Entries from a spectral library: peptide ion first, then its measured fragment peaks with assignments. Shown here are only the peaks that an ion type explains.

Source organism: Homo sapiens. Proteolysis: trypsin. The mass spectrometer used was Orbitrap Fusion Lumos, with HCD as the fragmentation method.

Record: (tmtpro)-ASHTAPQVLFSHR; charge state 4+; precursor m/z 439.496
110.071 241 imm. H
120.081 299 imm. F
158.092 80 y1-NH3
175.119 419 y1
198.124 116 internal-PQ-CO
225.098 147 internal-SH
226.118 396 internal-PQ
273.643 46 y4^2
291.670 33 b3-H2O^2
295.151 113 y2-NH3
297.156 32 internal-APQ
300.675 202 b3^2
312.178 109 y2
325.187 91 internal-PQV
342.194 542 b4-H2O^2
351.199 435 b4^2
354.156 45 internal-FSH-H2O
372.166 47 internal-FSH
376.252 91 b1
377.712 695 b5-H2O^2
382.183 106 y3-NH3
386.717 621 b5^2
399.210 456 y3
426.238 34 b6-H2O^2
435.244 194 b6^2
445.273 32 b2-H2O
463.284 195 b2
490.268 115 b7-H2O^2
499.273 428 b7^2
528.267 57 y4-H2O
529.251 82 y4-NH3
546.278 999 y4
548.807 52 b8^2
572.347 41 a3
600.343 137 b3
642.336 39 y5-NH3
659.362 414 y5
673.396 36 a4
683.379 33 b4-H2O
701.390 196 b4
744.432 37 a5
754.416 122 b5-H2O
758.429 130 y6
772.427 402 b5
Estimated confidence: secure

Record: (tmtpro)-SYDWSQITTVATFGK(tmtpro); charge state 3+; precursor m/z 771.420
120.081 67 imm. F
136.075 55 imm. Y
159.091 320 imm. W
173.128 61 internal-TV-CO
198.087 39 internal-SQ-H2O
201.122 21 internal-TV
216.097 148 internal-SQ
254.149 21 internal-TVA-H2O
272.160 40 internal-TVA
305.214 48 whole tag
328.208 21 y3^2
392.245 62 b1
405.246 33 y5-H2O^2
451.319 234 y1
508.341 999 y2
555.309 64 b2
655.410 455 y3
670.336 735 b3
738.447 22 y4-H2O
756.457 467 y4
809.484 97 y5-H2O
827.494 452 y5
828.422 59 a4
856.415 450 b4
908.551 37 y6-H2O
925.437 165 b5-H2O
926.563 87 y6
943.447 309 b5
1027.608 34 y7
1043.513 32 a6
1044.515 32 a6 iso1
1053.497 120 b6-H2O
1071.506 695 b6
1110.652 22 y8-H2O
1128.656 66 y8
1156.596 22 a7
1184.590 177 b7
1267.627 31 b8-H2O
1285.637 43 b8
1368.673 42 b9-H2O
1369.678 56 b9-H2O iso1
Estimated confidence: secure

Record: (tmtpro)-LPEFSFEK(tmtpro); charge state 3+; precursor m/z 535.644
120.081 999 imm. F
199.107 31 internal-PE-CO
207.113 234 internal-FS-CO
217.097 42 internal-FS-H2O
227.102 52 internal-PE
235.107 30 internal-FS
249.123 66 internal-EF-CO
277.118 39 internal-EF
281.680 43 y2-H2O^2
305.214 90 whole tag
364.219 13 y3^2
374.171 12 internal-PEF
390.303 110 a1
418.298 863 b1
451.320 557 y1
515.351 19 b2
562.352 112 y2-H2O
580.362 488 y2
616.398 70 a3
644.393 736 b3
727.430 166 y3
763.466 53 a4
791.461 131 b4
796.453 18 y4-H2O
814.462 99 y4
850.499 18 a5
860.482 201 b5-H2O
878.493 126 b5
961.530 12 y5
Estimated confidence: secure